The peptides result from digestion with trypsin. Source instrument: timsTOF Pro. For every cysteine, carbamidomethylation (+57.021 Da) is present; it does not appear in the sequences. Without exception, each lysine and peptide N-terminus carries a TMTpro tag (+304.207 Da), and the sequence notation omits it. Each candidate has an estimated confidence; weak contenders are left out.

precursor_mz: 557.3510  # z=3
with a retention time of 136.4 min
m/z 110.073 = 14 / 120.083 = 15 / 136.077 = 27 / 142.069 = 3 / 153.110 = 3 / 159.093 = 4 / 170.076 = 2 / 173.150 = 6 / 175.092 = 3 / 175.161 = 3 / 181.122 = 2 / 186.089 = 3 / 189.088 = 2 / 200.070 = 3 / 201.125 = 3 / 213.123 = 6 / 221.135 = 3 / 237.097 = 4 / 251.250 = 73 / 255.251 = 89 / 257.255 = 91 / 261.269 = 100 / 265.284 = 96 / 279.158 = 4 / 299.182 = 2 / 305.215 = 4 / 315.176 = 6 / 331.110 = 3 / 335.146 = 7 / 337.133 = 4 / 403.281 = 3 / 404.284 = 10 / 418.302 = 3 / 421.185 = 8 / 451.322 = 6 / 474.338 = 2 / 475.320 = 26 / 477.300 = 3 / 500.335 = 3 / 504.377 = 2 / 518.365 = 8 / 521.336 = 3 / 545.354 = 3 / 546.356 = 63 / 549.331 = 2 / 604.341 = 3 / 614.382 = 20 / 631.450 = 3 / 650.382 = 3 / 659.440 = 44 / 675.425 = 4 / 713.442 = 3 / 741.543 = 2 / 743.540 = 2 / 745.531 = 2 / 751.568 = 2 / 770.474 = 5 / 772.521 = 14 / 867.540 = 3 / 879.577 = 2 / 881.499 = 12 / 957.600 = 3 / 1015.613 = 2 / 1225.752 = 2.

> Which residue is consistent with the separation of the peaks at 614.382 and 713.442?
The interval measures 99.060 and matches valine (V), residue mass 99.068.

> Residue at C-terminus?
K, lysine.

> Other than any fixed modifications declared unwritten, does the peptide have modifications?
No.

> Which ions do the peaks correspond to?
y1+ 451.322, y2+ 614.382, y3+ 713.442, y4+ 770.474, b1+ 404.284, b2+ 475.320, b3+ 546.356, b4+ 659.440, b5+ 772.521, b7+ 957.600, y2-NH3++ 299.182, y5-NH3+ 881.499, a3+ 518.365, Y immonium 136.077, tag ion 305.215

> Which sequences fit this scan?
VAAILQGVYK [very strong]

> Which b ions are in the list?
b1, b2, b3, b4, b5 and b7.

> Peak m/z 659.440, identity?
At m/z 659.440 the ion is b4+, which denotes the first 4 residues (VAAI), charge 1+.

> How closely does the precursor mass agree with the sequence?
theoretical_mz=557.3547; error=-6.7 ppm.

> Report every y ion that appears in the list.
y1, y2, y3 and y4.